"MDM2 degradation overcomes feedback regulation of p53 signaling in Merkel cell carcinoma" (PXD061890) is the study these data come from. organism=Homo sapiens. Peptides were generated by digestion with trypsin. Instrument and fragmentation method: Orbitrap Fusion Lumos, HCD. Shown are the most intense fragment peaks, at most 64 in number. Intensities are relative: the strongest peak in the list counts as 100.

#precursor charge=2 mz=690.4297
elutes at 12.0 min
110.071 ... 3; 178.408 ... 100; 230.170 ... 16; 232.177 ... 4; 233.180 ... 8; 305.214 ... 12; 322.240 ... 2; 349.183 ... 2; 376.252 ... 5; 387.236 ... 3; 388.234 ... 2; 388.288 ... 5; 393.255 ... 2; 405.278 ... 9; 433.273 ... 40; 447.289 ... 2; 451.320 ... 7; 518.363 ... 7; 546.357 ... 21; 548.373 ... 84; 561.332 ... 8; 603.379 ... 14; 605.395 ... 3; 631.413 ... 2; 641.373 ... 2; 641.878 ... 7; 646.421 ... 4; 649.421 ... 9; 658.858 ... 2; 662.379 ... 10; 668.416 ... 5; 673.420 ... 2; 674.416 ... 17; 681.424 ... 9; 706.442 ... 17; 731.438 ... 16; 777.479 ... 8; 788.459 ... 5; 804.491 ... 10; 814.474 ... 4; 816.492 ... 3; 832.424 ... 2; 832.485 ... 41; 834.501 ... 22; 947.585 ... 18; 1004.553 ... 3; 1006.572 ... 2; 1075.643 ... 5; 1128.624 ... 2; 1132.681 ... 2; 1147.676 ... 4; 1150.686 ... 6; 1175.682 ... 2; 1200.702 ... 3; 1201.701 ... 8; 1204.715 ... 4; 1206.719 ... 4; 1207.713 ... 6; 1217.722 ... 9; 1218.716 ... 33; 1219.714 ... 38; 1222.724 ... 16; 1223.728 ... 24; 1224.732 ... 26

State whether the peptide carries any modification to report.
Yes, as follows: a TMTpro tag on the N-terminus and a TMTpro tag on K8.

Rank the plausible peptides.
1. [+304.2071]-QLGAGTPK[+304.2071] - 99%

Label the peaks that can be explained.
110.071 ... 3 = none; 178.408 ... 100 = none; 230.170 ... 16 = none; 232.177 ... 4 = none; 233.180 ... 8 = none; 305.214 ... 12 = intact tag; 322.240 ... 2 = none; 349.183 ... 2 = none; 376.252 ... 5 = none; 387.236 ... 3 = none; 388.234 ... 2 = none; 388.288 ... 5 = none; 393.255 ... 2 = none; 405.278 ... 9 = a1; 433.273 ... 40 = b1; 447.289 ... 2 = none; 451.320 ... 7 = y1; 518.363 ... 7 = a2; 546.357 ... 21 = b2; 548.373 ... 84 = y2; 561.332 ... 8 = none; 603.379 ... 14 = b3; 605.395 ... 3 = none; 631.413 ... 2 = y3-18; 641.373 ... 2 = none; 641.878 ... 7 = none; 646.421 ... 4 = a4; 649.421 ... 9 = y3; 658.858 ... 2 = none; 662.379 ... 10 = none; 668.416 ... 5 = none; 673.420 ... 2 = none; 674.416 ... 17 = b4; 681.424 ... 9 = parent-18(2+); 706.442 ... 17 = y4; 731.438 ... 16 = b5; 777.479 ... 8 = y5; 788.459 ... 5 = none; 804.491 ... 10 = a6; 814.474 ... 4 = b6-18; 816.492 ... 3 = y6-18; 832.424 ... 2 = none; 832.485 ... 41 = b6; 834.501 ... 22 = y6; 947.585 ... 18 = y7; 1004.553 ... 3 = none; 1006.572 ... 2 = none; 1075.643 ... 5 = none; 1128.624 ... 2 = none; 1132.681 ... 2 = none; 1147.676 ... 4 = none; 1150.686 ... 6 = none; 1175.682 ... 2 = none; 1200.702 ... 3 = none; 1201.701 ... 8 = none; 1204.715 ... 4 = none; 1206.719 ... 4 = none; 1207.713 ... 6 = none; 1217.722 ... 9 = none; 1218.716 ... 33 = none; 1219.714 ... 38 = none; 1222.724 ... 16 = none; 1223.728 ... 24 = none; 1224.732 ... 26 = none

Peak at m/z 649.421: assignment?
The signal at m/z 649.421 corresponds to y3, namely the last 3 residues (TPK), charge 1+.

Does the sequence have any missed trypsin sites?
Missed cleavages: none.

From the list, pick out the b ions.
b1, b2, b3, b4, b5 and b6.